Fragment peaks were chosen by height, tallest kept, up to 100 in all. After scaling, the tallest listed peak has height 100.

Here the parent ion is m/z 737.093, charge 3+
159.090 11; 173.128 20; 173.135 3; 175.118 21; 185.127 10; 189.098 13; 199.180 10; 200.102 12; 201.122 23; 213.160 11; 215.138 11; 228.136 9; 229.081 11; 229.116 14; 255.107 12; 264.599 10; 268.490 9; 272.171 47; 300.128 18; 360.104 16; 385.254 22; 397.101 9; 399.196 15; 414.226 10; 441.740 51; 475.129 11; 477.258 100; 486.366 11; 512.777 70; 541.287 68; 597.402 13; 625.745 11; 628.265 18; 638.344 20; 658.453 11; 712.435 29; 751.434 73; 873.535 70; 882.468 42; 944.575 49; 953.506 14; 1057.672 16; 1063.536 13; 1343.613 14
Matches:
#1 (cam)-TPSPVVLMAAGALAGSAATLLLK, probability 30%
Ions assigned: b(7) = 751.434 | y(9) = 873.535 | y(10) = 944.575 | b(8) = 882.468 | b(6) = 638.344 | y(11) = 1057.672 | b(9) = 953.506 | internal AAG = 200.102 | y(4) = 486.366 | y(6) = 658.453 | a(2) = 228.136

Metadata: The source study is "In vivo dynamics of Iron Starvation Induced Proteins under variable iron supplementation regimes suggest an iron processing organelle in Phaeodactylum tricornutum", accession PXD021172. The sample was prepared from Phaeodactylum tricornutum. The sample: material: cells. Proteolytic enzyme: trypsin. These spectra were measured on Q Exactive Plus.